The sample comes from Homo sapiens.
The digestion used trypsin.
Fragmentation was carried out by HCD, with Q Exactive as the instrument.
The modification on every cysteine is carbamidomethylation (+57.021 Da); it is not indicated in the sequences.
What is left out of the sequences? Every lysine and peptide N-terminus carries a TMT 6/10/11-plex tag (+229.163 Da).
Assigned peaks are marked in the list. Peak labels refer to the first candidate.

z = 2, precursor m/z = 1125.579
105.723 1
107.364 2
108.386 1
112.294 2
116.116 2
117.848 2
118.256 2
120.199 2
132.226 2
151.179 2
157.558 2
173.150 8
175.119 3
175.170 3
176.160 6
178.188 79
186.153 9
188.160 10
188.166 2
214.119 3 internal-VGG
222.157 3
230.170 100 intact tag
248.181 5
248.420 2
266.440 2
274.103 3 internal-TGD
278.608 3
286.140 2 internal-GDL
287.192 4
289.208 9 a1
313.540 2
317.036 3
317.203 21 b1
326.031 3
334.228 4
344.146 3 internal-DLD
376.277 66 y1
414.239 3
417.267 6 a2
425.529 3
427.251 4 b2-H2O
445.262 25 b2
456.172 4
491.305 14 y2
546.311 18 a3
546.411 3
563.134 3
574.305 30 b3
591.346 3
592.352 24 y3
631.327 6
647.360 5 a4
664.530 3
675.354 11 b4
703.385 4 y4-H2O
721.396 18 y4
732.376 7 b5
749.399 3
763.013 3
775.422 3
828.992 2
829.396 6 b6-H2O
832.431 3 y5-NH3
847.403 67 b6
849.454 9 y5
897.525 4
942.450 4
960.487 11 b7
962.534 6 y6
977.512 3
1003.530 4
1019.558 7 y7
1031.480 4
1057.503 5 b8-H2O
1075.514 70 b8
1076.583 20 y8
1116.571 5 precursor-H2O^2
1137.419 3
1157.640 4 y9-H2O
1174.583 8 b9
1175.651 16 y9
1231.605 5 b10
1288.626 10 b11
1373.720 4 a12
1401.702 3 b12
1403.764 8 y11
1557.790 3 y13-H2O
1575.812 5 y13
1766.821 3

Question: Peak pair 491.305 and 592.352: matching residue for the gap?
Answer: The gap comes to 101.047. The residue that fits is threonine (T), residue mass 101.048.

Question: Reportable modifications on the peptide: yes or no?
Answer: None to report.

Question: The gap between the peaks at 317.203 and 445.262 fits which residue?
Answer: Between the peaks lies a gap of 128.059, matching glutamine (Q), for which the residue mass is 128.059.

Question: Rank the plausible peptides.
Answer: SQETGDLDVGGLQETDK
Estimated confidence: very high, 99%

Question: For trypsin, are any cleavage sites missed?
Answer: None present.

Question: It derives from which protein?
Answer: Fibulin-1 (FBLN1, P23142), residues 147 to 163.

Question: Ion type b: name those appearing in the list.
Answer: b1, b2, b3, b4, b5, b6, b7, b8, b9, b10, b11 and b12.